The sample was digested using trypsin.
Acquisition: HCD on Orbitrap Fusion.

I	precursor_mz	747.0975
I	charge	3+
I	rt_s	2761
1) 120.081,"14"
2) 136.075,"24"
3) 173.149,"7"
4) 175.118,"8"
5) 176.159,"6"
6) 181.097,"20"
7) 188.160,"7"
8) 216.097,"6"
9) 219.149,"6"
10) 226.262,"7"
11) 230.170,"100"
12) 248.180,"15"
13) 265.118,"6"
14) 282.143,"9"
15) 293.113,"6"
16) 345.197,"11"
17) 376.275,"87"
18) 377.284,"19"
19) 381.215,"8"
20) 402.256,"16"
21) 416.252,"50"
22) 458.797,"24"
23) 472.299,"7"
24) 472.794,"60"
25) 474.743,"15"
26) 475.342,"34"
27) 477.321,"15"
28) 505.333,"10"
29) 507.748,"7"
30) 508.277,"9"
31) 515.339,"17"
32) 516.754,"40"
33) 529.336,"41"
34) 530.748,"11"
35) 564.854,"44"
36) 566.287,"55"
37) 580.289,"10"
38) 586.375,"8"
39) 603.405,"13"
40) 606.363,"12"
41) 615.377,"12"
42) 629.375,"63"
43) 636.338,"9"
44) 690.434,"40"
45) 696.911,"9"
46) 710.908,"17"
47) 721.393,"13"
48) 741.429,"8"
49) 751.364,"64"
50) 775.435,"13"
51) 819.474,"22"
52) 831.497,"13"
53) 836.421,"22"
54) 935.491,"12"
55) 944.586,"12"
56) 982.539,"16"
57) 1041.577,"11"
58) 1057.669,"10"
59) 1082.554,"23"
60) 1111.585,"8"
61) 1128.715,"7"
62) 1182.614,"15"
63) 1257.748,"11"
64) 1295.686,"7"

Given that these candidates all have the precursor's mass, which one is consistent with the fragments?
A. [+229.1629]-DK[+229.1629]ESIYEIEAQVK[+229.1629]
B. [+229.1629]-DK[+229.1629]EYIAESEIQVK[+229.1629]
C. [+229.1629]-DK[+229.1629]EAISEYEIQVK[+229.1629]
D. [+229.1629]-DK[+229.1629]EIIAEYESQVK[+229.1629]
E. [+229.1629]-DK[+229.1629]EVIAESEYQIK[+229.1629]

Which one? D, [+229.1629]-DK[+229.1629]EIIAEYESQVK[+229.1629].

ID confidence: secure
Matched peaks:
m/z 136.08: Imm-Y
m/z 216.10: SQ internal
m/z 230.17: whole tag
m/z 265.12: EY-28 internal
m/z 293.11: EY internal
m/z 345.20: b1
m/z 376.28: y1
m/z 416.25: b3^2+
m/z 472.79: b4^2+
m/z 475.34: y2
m/z 529.34: b5^2+
m/z 564.85: b6^2+
m/z 586.38: y3-17
m/z 603.41: y3
m/z 629.38: b7^2+
m/z 690.43: y4
m/z 710.91: b8^2+
m/z 741.43: precursor-17^3+
m/z 775.44: b9^2+
m/z 819.47: y5
m/z 831.50: b3
m/z 944.59: b4
m/z 982.54: y6
m/z 1057.67: b5
m/z 1111.59: y7
m/z 1128.72: b6
m/z 1182.61: y8
m/z 1257.75: b7